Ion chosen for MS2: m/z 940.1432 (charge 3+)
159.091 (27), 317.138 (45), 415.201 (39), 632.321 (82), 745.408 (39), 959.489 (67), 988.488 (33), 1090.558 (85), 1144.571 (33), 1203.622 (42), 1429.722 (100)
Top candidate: ASSAIKGEGLTEGLDWLMDVIKDEQL
Certainty: 90%
Also possible: none close
Modified residues: none; Elemental formula: C123H200N30O43S; Monoisotopic mass: 2817.4106 Da; Mass error: -1.0 ppm; Bond coverage: 8 of 25; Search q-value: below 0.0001; Precursor neutral mass: 2817.408 Da; Order not shown by the fragments: A1-A4, I5-E12, G13-D15, D19-V20, K22-L26
Fragment ions: 159.091: immonium W; 317.138: b4; 632.321: y5; 745.408: y6; 959.489: y8; 1090.558: y9; 1144.571: b12; 1203.622: y10; 1429.722: b15

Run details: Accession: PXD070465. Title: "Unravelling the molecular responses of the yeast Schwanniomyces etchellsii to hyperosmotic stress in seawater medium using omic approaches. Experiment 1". The sample: organism: Schwanniomyces etchellsii; strain: CECT 11406; material: yeast cells. The proteins underwent trypsin digestion. Instrument of acquisition: TripleTOF 6600+.